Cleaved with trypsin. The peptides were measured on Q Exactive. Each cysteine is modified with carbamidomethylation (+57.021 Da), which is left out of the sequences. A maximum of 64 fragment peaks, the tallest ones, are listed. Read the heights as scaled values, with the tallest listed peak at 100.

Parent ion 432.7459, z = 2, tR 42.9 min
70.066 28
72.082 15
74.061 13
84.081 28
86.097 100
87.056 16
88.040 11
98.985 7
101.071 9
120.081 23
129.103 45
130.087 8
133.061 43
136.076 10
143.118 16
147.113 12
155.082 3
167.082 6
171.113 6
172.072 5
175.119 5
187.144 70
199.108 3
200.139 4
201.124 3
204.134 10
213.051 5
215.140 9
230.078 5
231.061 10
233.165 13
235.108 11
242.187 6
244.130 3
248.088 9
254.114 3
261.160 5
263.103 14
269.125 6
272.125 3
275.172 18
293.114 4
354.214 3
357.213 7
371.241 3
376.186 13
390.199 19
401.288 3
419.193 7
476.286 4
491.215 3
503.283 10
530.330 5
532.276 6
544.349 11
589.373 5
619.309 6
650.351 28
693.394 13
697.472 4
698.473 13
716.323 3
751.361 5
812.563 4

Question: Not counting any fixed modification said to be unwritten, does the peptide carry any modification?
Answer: Nope.

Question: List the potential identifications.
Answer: TLFIDAGK
ID confidence: 99%

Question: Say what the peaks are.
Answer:
86.10 → L/I immonium
187.14 → a2
129.10 → y1-18
650.35 → y6
84.08 → K-17 immonium
120.08 → F immonium
390.20 → y4
275.17 → y3
233.17 → LF-28 internal
376.19 → FID internal
74.06 → a1
147.11 → y1
88.04 → D immonium
503.28 → y5
204.13 → y2
215.14 → b2
130.09 → y1-17
261.16 → LF internal

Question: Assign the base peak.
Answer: The annotation at m/z 86.097 is L/I immonium, which stands for the immonium ion of leucine or isoleucine.

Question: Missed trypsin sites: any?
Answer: No missed sites.

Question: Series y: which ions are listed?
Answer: y1, y2, y3, y4, y5 and y6.

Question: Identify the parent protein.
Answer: site-specific DNA-methyltransferase (adenine-specific) (FUT82_15335, A0AAE6M844, Treponema phagedenis), residues 423 to 430; number of other genes with the same peptide: 1.